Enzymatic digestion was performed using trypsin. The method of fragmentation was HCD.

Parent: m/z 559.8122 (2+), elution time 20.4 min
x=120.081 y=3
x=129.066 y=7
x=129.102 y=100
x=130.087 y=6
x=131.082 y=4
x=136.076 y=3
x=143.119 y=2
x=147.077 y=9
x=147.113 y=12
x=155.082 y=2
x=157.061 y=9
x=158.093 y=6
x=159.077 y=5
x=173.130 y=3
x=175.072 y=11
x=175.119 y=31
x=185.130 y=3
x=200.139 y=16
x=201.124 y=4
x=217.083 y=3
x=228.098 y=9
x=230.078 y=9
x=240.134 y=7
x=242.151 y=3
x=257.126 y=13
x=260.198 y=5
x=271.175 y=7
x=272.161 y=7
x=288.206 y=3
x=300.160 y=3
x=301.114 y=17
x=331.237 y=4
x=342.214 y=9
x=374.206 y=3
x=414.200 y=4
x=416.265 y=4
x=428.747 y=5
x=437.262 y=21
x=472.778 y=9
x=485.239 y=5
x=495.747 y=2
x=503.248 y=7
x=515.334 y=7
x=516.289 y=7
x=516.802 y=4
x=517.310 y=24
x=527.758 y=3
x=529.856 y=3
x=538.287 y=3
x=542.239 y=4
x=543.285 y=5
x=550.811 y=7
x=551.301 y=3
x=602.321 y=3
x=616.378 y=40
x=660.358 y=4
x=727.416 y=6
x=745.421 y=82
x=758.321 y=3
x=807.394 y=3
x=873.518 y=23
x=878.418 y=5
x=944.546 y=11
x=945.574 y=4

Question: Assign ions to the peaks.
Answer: {"internal SA-CO": 131.082, "a(2)": 147.077, "b(2)-H2O": 157.061, "y(1)-NH3": 158.093, "internal SA": 159.077, "internal VT-CO": 173.130, "b(2)": 175.072, "y(1)": 175.119, "internal AK": 200.139, "internal VT": 201.124, "b(3)-H2O": 228.098, "internal QL": 242.151, "y(2)-NH3": 271.175, "y(2)": 288.206, "b(4)": 374.206, "y(3)": 416.265, "y(7)-NH3 2+": 428.747, "y(7) 2+": 437.262, "y(8) 2+": 472.778, "b(5)-H2O": 485.239, "b(5)": 503.248, "y(9) 2+": 516.289, "y(4)": 517.310, "precursor-H2O 2+": 550.811, "precursor-NH3 2+": 551.301, "b(6)": 602.321, "y(5)": 616.378, "y(6)-H2O": 727.416, "y(6)": 745.421, "y(7)": 873.518, "y(8)": 944.546}

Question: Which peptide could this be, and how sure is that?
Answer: {"SSAKEVTQLR": "confident"}

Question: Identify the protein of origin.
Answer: Keratin, type I cytoskeletal 9 (KRT9, P35527, Homo sapiens), residues 365 to 374.

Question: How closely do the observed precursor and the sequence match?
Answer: The expected m/z is 559.8118, making the error +0.6 ppm.